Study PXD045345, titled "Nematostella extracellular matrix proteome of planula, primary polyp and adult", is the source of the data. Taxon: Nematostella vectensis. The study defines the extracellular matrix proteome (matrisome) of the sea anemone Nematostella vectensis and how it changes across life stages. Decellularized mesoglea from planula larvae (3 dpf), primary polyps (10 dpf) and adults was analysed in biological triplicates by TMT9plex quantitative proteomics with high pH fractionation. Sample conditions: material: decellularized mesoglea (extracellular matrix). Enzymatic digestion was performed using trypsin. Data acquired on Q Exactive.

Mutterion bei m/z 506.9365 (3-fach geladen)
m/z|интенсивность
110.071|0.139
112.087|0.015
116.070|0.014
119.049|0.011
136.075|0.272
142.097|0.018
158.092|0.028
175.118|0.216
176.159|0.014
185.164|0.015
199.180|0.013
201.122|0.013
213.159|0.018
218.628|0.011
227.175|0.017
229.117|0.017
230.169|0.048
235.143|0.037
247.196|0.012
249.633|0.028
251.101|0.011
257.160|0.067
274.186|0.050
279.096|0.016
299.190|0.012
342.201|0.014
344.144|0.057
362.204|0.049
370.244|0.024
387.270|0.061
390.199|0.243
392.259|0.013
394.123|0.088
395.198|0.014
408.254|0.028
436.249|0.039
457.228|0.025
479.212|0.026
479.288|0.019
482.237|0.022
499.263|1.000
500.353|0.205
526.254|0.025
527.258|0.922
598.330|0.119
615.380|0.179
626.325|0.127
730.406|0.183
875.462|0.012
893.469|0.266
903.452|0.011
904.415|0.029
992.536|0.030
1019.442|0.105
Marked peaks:
- imm H, 110.071
- imm R-NH3, 112.087
- imm Y, 136.075
- y1-NH3, 158.092
- y1, 175.118
- int(IV-CO), 185.164
- int(LI-CO), 199.180
- int(DL-CO), 201.122
- int(IV), 213.159
- int(LI), 227.175
- int(DL), 229.117
- whole tag, 230.169
- int(YD-CO), 251.101
- y2-NH3, 257.160
- y2, 274.186
- int(YD), 279.096
- y5-H2O 2+, 299.190
- int(DLI), 342.201
- int(DDL), 344.144
- a1, 362.204
- y3-NH3, 370.244
- y3, 387.270
- b1, 390.199
- int(YDD), 394.123
- b4 2+, 395.198
- int(DDLI), 457.228
- a2, 499.263
- y4, 500.353
- b2, 527.258
- a3, 598.330
- y5, 615.380
- b3, 626.325
- y6, 730.406
- y7-H2O, 875.462
- y7, 893.469
- b5, 904.415
- y8, 992.536
- b6, 1019.442
Likeliest peptide: [TMT6plex]-C[Carbamidomethyl]HVYDDLIVR
Confidence: firm, 99%
Runners-up: n/a
Mods: a TMT 6/10/11-plex tag on the N-terminus and carbamidomethylation on C1
Chemical formula: C64[13C]4H108N17[15N]O19S
Calculated mass: 1517.7863 Da
Bonds covered: 9 of 9
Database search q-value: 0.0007
Protein: Acyl-CoA synthetase family member 2, mitochondrial (NEMVEDRAFT_v1g219471, A7SYF0)
Protein's organism: Nematostella vectensis
Neutral mass: 1517.788 Da